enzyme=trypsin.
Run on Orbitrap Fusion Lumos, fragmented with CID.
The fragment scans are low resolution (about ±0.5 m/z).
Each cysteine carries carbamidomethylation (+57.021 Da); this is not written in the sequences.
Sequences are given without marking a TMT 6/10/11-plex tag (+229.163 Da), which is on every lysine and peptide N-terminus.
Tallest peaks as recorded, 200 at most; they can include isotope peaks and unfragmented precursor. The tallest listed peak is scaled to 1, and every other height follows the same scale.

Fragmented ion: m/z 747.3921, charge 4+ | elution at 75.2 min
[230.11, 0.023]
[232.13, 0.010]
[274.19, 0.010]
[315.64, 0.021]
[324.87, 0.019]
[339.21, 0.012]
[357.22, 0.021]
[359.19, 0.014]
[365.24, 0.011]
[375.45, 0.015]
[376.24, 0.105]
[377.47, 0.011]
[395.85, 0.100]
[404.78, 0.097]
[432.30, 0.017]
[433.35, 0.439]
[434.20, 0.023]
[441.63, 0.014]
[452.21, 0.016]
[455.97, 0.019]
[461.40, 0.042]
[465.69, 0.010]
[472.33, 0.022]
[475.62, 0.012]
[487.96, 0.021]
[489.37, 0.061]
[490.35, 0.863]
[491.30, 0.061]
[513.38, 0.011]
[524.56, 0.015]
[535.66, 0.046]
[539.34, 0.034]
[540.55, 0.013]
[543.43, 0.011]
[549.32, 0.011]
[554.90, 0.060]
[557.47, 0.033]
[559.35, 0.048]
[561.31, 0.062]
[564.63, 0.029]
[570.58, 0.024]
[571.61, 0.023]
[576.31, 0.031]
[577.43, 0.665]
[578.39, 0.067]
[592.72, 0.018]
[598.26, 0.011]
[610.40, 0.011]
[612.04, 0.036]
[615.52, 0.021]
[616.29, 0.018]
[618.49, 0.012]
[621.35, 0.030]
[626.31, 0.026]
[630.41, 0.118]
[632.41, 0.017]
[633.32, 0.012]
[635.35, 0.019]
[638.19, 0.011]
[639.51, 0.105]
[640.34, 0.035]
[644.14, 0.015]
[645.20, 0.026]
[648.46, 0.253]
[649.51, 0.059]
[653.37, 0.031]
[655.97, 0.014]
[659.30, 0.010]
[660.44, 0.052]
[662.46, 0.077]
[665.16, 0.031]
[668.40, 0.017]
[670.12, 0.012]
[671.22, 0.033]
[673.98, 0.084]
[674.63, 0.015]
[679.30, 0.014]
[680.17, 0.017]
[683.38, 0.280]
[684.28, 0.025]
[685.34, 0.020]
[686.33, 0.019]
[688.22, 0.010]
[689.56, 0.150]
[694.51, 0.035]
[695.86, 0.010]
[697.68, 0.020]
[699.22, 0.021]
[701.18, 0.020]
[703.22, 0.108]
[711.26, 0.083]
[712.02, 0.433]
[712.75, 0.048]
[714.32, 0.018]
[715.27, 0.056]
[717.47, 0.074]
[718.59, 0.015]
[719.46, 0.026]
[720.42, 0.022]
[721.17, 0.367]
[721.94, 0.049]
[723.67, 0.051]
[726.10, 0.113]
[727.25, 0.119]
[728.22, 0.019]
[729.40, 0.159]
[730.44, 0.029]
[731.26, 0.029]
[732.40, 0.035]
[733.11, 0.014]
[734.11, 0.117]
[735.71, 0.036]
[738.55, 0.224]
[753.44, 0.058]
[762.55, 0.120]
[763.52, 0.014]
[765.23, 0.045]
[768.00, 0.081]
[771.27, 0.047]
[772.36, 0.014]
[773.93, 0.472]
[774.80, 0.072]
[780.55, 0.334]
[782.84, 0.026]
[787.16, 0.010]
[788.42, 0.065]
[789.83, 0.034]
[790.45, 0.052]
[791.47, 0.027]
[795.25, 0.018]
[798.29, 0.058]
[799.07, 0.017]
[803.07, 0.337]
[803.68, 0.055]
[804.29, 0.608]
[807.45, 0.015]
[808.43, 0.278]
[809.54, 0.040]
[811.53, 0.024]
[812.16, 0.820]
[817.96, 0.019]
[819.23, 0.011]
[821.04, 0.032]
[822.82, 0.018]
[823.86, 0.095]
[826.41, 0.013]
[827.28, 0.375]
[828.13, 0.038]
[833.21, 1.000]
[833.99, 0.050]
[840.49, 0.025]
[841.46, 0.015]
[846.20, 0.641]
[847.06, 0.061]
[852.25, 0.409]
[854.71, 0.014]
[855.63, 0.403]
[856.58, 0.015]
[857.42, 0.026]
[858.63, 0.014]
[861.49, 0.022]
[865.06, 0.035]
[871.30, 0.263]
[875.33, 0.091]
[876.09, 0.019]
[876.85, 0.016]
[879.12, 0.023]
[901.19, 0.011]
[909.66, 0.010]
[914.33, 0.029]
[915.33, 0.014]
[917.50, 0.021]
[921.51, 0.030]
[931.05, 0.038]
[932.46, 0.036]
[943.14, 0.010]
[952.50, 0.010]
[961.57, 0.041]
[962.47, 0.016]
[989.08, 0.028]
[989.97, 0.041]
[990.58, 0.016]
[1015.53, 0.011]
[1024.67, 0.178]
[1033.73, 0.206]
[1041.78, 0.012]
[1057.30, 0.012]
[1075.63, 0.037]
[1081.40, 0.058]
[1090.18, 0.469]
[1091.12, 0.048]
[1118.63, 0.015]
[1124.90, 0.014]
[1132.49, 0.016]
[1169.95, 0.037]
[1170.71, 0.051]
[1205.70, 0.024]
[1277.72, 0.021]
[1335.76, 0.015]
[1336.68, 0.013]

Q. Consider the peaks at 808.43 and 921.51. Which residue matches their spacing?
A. The gap equals 113.08 and corresponds to leucine or isoleucine (L/I), which has a residue mass of 113.08.

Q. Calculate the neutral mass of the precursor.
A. By the relation M = (m/z − 1.00728) × 4, M is 2985.539 Da.

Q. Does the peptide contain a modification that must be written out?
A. None.

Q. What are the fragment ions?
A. 376.24: y1 +K, 433.35: y2 +G, 490.35: y3 +G, 577.43: y4 +S, 648.46: y5 +A, 808.43: y6 +C, 404.78: y6(2+), 921.51: y7 +L, 639.51: y11(2+), 732.40: y13(2+) +VS, 712.02: b11(2+), 762.55: b12(2+) +T, 812.16: b13(2+) +V, 855.63: b14(2+) +S, 961.57: b16(2+) +PD, 1033.73: b18(2+) +GS, 689.56: b18(3+), 1090.18: b19(2+) +L, 727.25: b19(3+), 780.55: b20(3+) +C, 804.29: b21(3+) +A, 852.25: b23(3+) +SG, 871.30: b24(3+) +G, 472.33: y3-18, 559.35: y4-18, 630.41: y5-18, 790.45: y6-18, 673.98: y12-18(2+), 803.07: b13-18(2+), 1024.67: b18-18(2+), 434.20: y2 13C, 491.30: y3 13C, 578.39: y4 13C, 649.51: y5 13C, 809.54: y6 13C

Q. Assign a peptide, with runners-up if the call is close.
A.
- HIGHTGYLNTVTVSPDGSLCASGGK	99%